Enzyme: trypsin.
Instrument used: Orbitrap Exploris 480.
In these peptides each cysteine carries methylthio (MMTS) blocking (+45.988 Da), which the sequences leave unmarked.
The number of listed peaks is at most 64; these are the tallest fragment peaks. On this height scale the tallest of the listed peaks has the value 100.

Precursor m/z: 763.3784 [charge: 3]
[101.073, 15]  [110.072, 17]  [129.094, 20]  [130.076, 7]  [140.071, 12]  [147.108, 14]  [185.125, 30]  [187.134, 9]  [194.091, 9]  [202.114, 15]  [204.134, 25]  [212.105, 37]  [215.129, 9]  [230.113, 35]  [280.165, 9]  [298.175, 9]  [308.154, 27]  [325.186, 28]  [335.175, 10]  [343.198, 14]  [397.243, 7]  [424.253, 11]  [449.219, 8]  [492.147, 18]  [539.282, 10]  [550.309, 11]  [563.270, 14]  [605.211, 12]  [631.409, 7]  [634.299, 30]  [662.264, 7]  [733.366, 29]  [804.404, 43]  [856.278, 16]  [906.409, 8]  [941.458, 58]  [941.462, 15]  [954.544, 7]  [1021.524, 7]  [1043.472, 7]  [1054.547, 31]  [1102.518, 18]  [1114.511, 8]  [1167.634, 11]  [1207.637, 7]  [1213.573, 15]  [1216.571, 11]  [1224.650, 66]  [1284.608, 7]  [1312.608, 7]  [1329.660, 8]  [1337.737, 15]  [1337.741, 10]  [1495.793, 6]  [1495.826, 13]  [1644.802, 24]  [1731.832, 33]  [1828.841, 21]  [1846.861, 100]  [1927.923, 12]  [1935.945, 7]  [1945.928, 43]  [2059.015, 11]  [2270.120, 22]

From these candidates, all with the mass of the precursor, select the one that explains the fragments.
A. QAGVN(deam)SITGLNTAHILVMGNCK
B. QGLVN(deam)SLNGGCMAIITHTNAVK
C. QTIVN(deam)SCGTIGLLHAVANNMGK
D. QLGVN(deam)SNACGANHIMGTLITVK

C, which is QTIVN(deam)SCGTIGLLHAVANNMGK.

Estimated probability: 85%
Next best: QTIVNSCGTIGLLHAVANNMGK with an M+1 precursor (prob. 15%)
Matched peaks (first sequence):
mz,ion
101.073,a1
110.072,imm. H
204.134,y2
212.105,b2-H2O
230.113,b2
325.186,b3-H2O
335.175,y3
343.198,b3
424.253,b4-H2O
449.219,y4
539.282,b5-H2O
634.299,y6
733.366,y7
804.404,y8
941.462,y9
1054.547,y10
1167.634,y11
1216.571,b12-H2O
1224.650,y12
1329.660,b13-H2O
1337.737,y13
1495.793,y15
1644.802,y16
1731.832,y17
1828.841,y18-H2O
1846.861,y18
1927.923,y19-H2O
1935.945,b19-H2O
1945.928,y19
2059.015,y20